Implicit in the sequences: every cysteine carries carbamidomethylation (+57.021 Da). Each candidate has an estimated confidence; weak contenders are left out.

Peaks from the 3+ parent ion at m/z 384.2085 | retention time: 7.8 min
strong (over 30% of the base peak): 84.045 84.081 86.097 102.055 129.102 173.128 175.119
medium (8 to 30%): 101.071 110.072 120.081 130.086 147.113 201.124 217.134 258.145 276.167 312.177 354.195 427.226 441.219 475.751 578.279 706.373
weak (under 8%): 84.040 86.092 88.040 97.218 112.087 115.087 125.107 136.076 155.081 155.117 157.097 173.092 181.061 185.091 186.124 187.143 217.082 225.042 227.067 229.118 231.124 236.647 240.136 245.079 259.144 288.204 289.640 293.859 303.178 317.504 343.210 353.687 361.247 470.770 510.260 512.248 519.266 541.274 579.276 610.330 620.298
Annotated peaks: 175.119 = y1, 312.177 = y2, 441.219 = y3, 578.279 = y4, 289.640 = y4++, 706.373 = y5, 353.687 = y5++, 427.226 = y6++, 475.751 = y7++, 317.504 = y7+++, 519.266 = y8++, 201.124 = b2, 510.260 = y8-H2O++, 173.128 = a2, 157.097 = int. SP-CO, 185.091 = int. SP, 84.045 = E-H2O immonium, 84.081 = K-NH3 immonium, 86.097 = L/I immonium, 102.055 = E immonium, 110.072 = H immonium, 112.087 = R-NH3 immonium, 120.081 = F immonium
Candidates: {"LSPFKHEHR": "99%"}
PTMs: none
Calculated mass: 1149.6043 Da
Share of listed intensity explained: 63%
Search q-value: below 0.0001
Measured neutral mass: 1149.604 Da

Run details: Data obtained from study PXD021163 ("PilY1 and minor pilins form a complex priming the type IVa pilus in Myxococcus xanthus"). Organism of origin: Myxococcus xanthus DK 1622. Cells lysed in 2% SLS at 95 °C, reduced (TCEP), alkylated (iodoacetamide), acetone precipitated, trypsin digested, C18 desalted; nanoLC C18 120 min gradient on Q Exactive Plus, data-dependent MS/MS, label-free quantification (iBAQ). Recorded for this sample: strain: DK1622 derivative. The digestion used trypsin.